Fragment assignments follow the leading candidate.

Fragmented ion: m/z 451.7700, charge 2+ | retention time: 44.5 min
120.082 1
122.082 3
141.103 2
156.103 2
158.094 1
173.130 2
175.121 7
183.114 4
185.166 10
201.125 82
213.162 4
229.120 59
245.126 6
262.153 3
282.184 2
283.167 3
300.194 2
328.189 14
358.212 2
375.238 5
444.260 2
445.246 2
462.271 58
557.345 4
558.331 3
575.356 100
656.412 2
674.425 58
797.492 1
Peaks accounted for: 175.12 [y1] | 262.15 [y2] | 375.24 [y3] | 462.27 [y4] | 575.36 [y5] | 674.43 [y6] | 229.12 [b2] | 328.19 [b3] | 158.09 [y1-NH3] | 245.13 [y2-NH3] | 358.21 [y3-NH3] | 444.26 [y4-H2O] | 445.25 [y4-NH3] | 557.35 [y5-H2O] | 558.33 [y5-NH3] | 656.41 [y6-H2O] | 201.13 [a2] | 300.19 [a3] | 185.17 [internal-LV-CO] | 213.16 [internal-LV]
Possible peptides:
- DLVISISR | very likely
Modified residues: none
Precursor mass error: +2.4 ppm
Intensity explained: 96%
Bonds covered: 6 of 7
Protein match: Sialic acid-binding Ig-like lectin 10 (SIGLEC10, Q96LC7)
Residues whose order the peaks leave open: D1-L2

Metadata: The sample was obtained from Homo sapiens. Cleaved with trypsin. Peptide fragmentation: HCD.